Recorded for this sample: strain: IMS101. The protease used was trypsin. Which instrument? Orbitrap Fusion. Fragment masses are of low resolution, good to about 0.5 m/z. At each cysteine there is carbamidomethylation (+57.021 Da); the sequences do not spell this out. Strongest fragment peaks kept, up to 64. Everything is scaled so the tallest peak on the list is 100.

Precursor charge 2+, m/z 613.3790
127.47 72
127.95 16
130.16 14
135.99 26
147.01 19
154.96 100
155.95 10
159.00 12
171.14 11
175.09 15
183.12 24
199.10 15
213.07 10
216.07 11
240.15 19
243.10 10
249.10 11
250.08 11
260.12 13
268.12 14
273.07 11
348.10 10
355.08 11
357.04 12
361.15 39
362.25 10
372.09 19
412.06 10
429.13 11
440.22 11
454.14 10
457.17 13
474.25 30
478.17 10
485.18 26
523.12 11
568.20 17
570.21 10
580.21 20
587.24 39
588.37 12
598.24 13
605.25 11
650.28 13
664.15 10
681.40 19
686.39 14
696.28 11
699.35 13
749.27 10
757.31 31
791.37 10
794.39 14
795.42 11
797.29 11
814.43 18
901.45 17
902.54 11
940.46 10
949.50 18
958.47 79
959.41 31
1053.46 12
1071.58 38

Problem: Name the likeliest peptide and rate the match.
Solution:
  GPIGSQVILTIK - 99%

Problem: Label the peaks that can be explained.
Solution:
y1: 147.01
b2: 154.96
a3: 240.15
y2-NH3: 243.10
b3-H2O: 250.08
y2: 260.12
b3: 268.12
y3: 361.15
y3 isotope: 362.25
b5: 412.06
y4-NH3: 457.17
y4: 474.25
b6-NH3: 523.12
y5: 587.24
y5 isotope: 588.37
y6: 686.39
y7: 814.43
y8: 901.45
y8 isotope: 902.54
y9-H2O: 940.46
b10-NH3: 949.50
y9: 958.47
y9 isotope: 959.41
y10: 1071.58

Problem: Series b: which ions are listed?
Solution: b2, b3 and b5.

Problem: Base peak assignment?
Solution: You are looking at b2 at m/z 154.96, which corresponds to the first 2 residues (GP), charge 1+.